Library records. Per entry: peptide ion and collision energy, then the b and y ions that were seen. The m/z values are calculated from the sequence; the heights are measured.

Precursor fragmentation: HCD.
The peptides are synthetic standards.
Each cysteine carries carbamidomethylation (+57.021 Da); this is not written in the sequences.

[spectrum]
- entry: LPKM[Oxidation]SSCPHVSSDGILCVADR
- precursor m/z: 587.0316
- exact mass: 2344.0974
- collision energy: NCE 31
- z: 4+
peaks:
175.119, 1901 = y1
181.095, 90 = y3++
211.144, 388 = b2
230.629, 254 = y4++
290.146, 651 = y2
310.645, 1630 = y5++
339.239, 199 = b3
361.183, 4622 = y3
367.187, 1493 = y6++
460.251, 6260 = y4
486.274, 149 = b4
500.559, 249 = b14+++
527.744, 475 = b9++
577.278, 773 = b10++
620.282, 10000 = y5
620.794, 307 = b11++
660.339, 534 = b6
662.315, 156 = b18+++
721.824, 679 = b13++
733.366, 3669 = y6
750.334, 9263 = b14++
806.877, 6436 = b15++
820.369, 234 = b7
863.419, 1301 = b16++
943.434, 290 = b17++
1054.481, 145 = b9
1153.549, 130 = b10

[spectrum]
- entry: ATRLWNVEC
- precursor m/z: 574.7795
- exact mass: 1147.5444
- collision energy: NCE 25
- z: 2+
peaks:
173.092, 126 = b2
179.048, 10000 = y1
308.091, 2954 = y2
329.193, 543 = b3
371.703, 587 = b6++
407.159, 556 = y3
421.238, 1143 = b7++
442.277, 531 = b4
485.759, 906 = b8++
521.202, 448 = y4
628.357, 2080 = b5
707.282, 169 = y5
742.399, 2837 = b6
820.366, 136 = y6
841.468, 7954 = b7
970.510, 9648 = b8
976.467, 170 = y7

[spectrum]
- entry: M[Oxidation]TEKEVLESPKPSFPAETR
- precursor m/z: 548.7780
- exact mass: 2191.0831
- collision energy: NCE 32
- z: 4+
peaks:
175.119, 646 = y1
249.090, 842 = b2
276.167, 3132 = y2
287.153, 9546 = y5++
318.139, 163 = b5++
360.687, 185 = y6++
367.673, 220 = b6++
378.133, 392 = b3
405.209, 3159 = y3
406.216, 593 = y11+++
424.215, 288 = b7++
452.730, 396 = y8++
476.246, 6562 = y4
488.736, 187 = b8++
506.228, 349 = b4
516.777, 385 = y9++
532.252, 139 = b9++
565.304, 647 = y10++
573.299, 10000 = y5
580.779, 79 = b10++
605.660, 107 = y16+++
608.820, 1259 = y11++
635.271, 1516 = b5
673.331, 1192 = b18+++
673.341, 1192 = y12++
682.357, 251 = y18+++
693.353, 151 = b12++
720.367, 332 = y6
729.883, 888 = y13++
734.339, 2852 = b6
736.869, 1149 = b13++
779.417, 182 = y14++
807.400, 303 = y7
810.403, 472 = b14++
843.938, 158 = y15++
847.423, 963 = b7
894.448, 131 = b16++
904.452, 3660 = y8
976.466, 912 = b8
1032.547, 151 = y9
1063.498, 886 = b9
1129.600, 142 = y10
1288.645, 121 = b11